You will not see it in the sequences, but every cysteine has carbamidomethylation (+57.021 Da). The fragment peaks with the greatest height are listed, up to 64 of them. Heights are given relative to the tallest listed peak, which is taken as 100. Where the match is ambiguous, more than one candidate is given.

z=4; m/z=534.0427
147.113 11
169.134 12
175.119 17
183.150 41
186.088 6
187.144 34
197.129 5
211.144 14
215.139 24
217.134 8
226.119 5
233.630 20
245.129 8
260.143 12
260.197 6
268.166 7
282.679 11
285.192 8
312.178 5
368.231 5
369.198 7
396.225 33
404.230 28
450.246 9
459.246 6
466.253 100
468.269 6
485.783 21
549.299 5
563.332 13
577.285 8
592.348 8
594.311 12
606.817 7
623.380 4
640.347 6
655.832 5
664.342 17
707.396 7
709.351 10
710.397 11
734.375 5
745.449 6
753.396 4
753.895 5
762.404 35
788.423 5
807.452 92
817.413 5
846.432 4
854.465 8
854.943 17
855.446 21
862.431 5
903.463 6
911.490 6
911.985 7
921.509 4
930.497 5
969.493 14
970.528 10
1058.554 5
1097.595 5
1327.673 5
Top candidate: ITPIGQPVTEKDFLQPGHR, probability 0.99
Mods: none | Error: +1.8 ppm | Cleavages seen: 12 of 18 | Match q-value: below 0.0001 | Organism: Photorhabdus laumondii | Measured neutral mass: 2132.142 Da | Order not fixed by the main ion series: I1-T2, P3-I4, G5-Q6, P7-V8, T9-E10, F13-L14
Ion assignments: y4 = 466.253 | internal-PI-CO = 183.150 | y13++ = 762.404 | a2 = 187.144 | internal-PIGQ = 396.225 | b2 = 215.139 | y15++ isotope = 855.446 | y4++ = 233.630 | y1 = 175.119 | y15++ = 854.943 | y11++ = 664.342 | internal-PI = 211.144 | y8 = 969.493 | y5 = 594.311 | b6-H2O = 592.348 | y7 = 854.465 | y5-NH3 = 577.285 | internal-PIG = 268.166 | b17++ isotope = 911.985 | y3 = 369.198 | internal-GQ = 186.088 | b12++ = 640.347 | b17++ = 911.490 | y11-NH3++ = 655.832 | y9 = 1097.595 | y11 = 1327.673 | y2 = 312.178 | y13-NH3++ = 753.895 | y9++ = 549.299 | b2-H2O = 197.129 | internal-QP = 226.119 | y13-H2O++ = 753.396 | y15-NH3++ = 846.432
Another precursor seems to contribute: MKPFIFGAR/2 at m/z 533.80, with b2 = 260.143 | y4 = 450.246 | y5 = 563.332 | y6 = 710.397 | y7 = 807.452

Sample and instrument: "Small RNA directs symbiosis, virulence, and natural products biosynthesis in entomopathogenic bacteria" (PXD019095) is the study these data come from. The sample was taken from Photorhabdus laumondii. The sample was digested using trypsin. Instrument used: Q Exactive.